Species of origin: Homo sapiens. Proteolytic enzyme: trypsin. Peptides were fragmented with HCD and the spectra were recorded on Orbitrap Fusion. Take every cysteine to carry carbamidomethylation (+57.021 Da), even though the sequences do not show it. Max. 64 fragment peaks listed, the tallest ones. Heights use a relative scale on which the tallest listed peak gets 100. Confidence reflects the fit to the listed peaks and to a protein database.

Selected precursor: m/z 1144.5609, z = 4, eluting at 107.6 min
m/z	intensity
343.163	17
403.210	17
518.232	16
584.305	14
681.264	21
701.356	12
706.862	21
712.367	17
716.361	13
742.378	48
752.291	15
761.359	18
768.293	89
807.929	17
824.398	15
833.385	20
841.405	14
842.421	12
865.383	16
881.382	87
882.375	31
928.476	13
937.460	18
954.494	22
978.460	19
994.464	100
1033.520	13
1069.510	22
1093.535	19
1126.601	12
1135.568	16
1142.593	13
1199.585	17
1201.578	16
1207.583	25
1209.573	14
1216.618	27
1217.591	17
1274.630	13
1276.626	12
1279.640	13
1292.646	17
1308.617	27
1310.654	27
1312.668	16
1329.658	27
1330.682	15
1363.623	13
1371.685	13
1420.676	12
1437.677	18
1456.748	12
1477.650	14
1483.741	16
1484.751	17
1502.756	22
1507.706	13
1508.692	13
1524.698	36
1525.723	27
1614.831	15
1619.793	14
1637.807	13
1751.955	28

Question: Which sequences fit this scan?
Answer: LDNLQQEIDFLTALYQAELSQM[+15.9949]QTQISETNVILSM[+31.9898]DNNR
Estimated confidence: 0.90

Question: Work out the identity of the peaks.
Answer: 994.46 (y8), 768.29 (y6), 881.38 (y7), 1524.70 (y13), 1308.62 (y11), 1329.66 (b11), 1207.58 (y10), 954.49 (b8), 1069.51 (b9), 681.26 (y5), 1093.54 (y9), 937.46 (b8-NH3), 1437.68 (y12), 1484.75 (b13-NH3), 403.21 (y3), 343.16 (b3), 712.37 (b6), 1312.67 (b11-NH3), 518.23 (y4), 1483.74 (b13-H2O), 1614.83 (b14), 584.31 (b5), 1619.79 (y14-H2O), 841.41 (b7), 1637.81 (y14)

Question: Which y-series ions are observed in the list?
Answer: y3, y4, y5, y6, y7, y8, y9, y10, y11, y12, y13 and y14.